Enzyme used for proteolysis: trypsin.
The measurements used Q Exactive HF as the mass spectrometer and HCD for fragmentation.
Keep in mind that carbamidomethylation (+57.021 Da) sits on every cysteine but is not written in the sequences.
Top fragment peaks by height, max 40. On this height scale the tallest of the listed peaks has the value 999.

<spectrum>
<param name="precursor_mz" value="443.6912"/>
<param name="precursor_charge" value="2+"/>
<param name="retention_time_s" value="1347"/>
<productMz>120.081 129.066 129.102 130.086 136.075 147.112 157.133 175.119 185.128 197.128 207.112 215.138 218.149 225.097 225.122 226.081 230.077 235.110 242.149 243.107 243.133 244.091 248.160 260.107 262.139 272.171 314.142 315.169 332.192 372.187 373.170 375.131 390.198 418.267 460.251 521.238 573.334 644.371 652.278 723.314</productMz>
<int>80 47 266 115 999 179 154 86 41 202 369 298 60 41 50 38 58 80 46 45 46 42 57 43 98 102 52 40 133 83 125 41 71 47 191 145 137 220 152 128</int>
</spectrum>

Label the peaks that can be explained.
136.075 immonium Y
207.112 a2
129.102 y1-H2O
147.112 y1
652.278 y5
521.238 y4
723.314 y6
373.170 y3-NH3
130.086 y1-NH3
262.139 y2
372.187 y3-H2O
235.110 b2
390.198 y3
260.107 int MQ
244.091 int QD
375.131 int MQD

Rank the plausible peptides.
1. YAMMQDK | 0.99

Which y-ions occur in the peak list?
y1, y2, y3, y4, y5 and y6.

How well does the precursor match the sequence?
We calculate m/z 443.6935, so the error is -5.2 ppm.